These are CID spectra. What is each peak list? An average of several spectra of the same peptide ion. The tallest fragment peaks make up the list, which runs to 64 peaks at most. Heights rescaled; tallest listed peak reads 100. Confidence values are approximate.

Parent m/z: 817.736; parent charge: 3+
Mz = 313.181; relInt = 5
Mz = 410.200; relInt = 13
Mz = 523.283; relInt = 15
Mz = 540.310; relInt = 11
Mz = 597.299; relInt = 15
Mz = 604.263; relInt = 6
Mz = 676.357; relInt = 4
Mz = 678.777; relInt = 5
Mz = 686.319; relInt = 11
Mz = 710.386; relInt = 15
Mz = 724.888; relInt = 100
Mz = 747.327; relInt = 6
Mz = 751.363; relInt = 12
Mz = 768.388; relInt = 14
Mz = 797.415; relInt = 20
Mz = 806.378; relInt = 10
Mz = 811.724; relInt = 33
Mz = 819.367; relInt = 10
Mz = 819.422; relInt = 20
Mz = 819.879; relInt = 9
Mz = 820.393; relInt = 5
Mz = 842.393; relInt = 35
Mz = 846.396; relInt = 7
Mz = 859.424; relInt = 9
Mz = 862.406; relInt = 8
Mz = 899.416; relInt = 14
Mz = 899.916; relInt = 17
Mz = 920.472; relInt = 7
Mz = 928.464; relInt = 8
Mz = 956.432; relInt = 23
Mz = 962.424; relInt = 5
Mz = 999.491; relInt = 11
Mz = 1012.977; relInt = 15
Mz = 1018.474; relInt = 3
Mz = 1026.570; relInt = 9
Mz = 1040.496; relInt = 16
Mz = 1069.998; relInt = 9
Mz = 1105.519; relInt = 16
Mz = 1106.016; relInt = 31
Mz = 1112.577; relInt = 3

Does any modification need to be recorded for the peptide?
No modifications to list.

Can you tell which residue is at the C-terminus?
Arginine, R.

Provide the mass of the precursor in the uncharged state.
It comes to 2450.186 Da, via (m/z − 1.00728) × 3.

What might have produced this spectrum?
QIANLNNPSEEELAMSLHLGDR [99%]

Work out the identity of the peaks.
m/z 597.299: y5
m/z 710.386: y6
m/z 797.415: y7
m/z 928.464: y8
m/z 999.491: y9
m/z 1112.577: y10
m/z 842.393: y15^2
m/z 899.416: y16^2
m/z 956.432: y17^2
m/z 1012.977: y18^2
m/z 1069.998: y19^2
m/z 1105.519: y20^2
m/z 313.181: b3
m/z 540.310: b5
m/z 768.388: b7
m/z 410.200: b4-NH3
m/z 523.283: b5-NH3
m/z 751.363: b7-NH3
m/z 811.724: p-H2O^3
m/z 899.916: y16^2 13C
m/z 1106.016: y20^2 13C